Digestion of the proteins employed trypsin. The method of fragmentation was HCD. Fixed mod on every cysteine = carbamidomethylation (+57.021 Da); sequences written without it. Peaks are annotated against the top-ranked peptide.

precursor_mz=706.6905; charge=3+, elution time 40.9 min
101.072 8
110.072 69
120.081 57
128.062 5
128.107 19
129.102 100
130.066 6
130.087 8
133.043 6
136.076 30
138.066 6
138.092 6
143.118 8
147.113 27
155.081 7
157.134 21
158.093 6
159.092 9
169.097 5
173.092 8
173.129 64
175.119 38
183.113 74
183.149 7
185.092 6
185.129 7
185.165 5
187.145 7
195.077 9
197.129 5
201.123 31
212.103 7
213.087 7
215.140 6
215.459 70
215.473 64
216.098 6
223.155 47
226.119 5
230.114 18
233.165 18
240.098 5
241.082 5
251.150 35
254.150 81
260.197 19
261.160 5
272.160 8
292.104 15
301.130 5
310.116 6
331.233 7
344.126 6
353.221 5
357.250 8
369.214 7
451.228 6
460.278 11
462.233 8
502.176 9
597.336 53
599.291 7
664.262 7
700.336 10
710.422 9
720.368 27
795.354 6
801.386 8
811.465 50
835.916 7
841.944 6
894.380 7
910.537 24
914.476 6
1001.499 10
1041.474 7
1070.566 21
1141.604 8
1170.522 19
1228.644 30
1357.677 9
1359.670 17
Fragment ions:
147.113,y1
260.197,y2
331.233,y3
460.278,y4
597.336,y5
710.422,y6
811.465,y7
910.537,y8
1070.566,y9
1141.604,y10
1228.644,y11
1357.677,y12
201.123,b2
272.160,b3
129.102,y1-18
130.087,y1-17
183.113,b2-18
254.150,b3-18
173.129,a2
155.081,TA-18 internal
157.134,AL-28 internal
173.092,TA internal
185.129,AL internal
187.145,LT-28 internal
197.129,LT-18 internal
212.103,TQ-18 internal
215.140,LT internal
223.155,IH-28 internal
230.114,TQ internal
251.150,IH internal
451.228,IHEA internal
101.072,imm. Q
110.072,imm. H
133.043,imm. C(cam)
Shortlist:
1. VTALTQM(+15.99)ESACVTIHEALK 99%
Formula: C89H152N24O31S2
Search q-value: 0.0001
Species: Homo sapiens